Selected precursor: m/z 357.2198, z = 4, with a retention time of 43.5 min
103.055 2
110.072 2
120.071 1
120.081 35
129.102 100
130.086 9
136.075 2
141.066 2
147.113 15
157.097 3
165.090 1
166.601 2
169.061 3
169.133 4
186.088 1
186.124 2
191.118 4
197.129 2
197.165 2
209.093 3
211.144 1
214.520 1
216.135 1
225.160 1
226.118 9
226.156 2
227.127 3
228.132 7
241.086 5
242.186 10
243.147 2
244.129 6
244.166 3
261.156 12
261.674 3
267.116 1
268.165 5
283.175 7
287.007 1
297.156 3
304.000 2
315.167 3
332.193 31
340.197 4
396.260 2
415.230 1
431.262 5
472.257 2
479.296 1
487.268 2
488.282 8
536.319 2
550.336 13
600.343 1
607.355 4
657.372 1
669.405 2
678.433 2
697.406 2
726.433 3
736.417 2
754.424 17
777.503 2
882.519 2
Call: LKPGKPVAFGVANK (prob. 0.99)
Mods: none
Elemental formula: C67H112N18O16
Mass error: -0.2 ppm
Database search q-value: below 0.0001
Protein: Molybdopterin molybdenumtransferase (moeA_1, A0AAI8QH33)
Neutral mass: 1424.850 Da
Order taken from the database: L1-K2, P3-G4, K5-F9
Interpreted peaks:
  147.113 y1
  261.156 y2
  332.193 y3
  166.601 y3++
  431.262 y4
  216.135 y4++
  488.282 y5
  242.186 b2
  396.260 b4
  129.102 y1-H2O
  130.086 y1-NH3
  243.147 y2-H2O
  244.129 y2-NH3
  315.167 y3-NH3
  225.160 b2-NH3
  268.165 int PVA
  283.175 int KPG
  472.257 int PVAFG
  479.296 int PGKPV
  550.336 int PGKPVA
  120.081 imm. F

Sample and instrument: The sample was obtained from Helicobacter cinaedi CCUG 18818 = ATCC BAA-847. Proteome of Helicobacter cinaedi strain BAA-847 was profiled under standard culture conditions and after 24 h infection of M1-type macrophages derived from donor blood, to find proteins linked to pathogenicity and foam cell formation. Enzymatic digestion was performed using trypsin. Which instrument? Q Exactive HF.